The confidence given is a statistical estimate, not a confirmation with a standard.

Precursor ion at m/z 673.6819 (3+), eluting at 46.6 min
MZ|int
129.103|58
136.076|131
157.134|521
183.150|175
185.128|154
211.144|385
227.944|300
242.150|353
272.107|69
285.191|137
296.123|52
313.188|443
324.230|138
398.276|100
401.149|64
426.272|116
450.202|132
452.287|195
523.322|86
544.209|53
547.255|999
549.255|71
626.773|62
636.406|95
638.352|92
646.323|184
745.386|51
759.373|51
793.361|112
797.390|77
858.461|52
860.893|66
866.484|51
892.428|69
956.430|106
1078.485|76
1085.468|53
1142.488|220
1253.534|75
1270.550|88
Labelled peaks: 450.202 y3, 547.255 y4, 646.323 y5, 793.361 y6, 956.430 y7, 1085.468 y8, 1142.488 y9, 1270.550 y10, 797.390 y13(2+), 185.128 b2, 242.150 b3, 313.188 b4, 426.272 b5, 523.322 b6, 636.406 b7, 129.103 y1-18, 892.428 y7-64, 1078.485 y9-64, 1253.534 y10-17, 626.773 y10-18(2+), 157.134 a2, 285.191 a4, 398.276 a5, 183.150 int IP-28, 211.144 int IP, 272.107 int PC(pam), 324.230 int IPL, 401.149 int PC(pam)E, 452.287 int PLIQ, 638.352 int PLIQGE, 136.076 Y immonium
Proposed sequence: AIGAIPLIQGEYM(ox)VPC(pam)EK, probability 75%

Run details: The study covers Mus musculus and Heterocephalus glaber. Conditions of this sample: extract: in-gel tryptic digest. Proteolytic enzyme: trypsin. The instrument in this experiment was Orbitrap Exploris 480; ions were fragmented by HCD.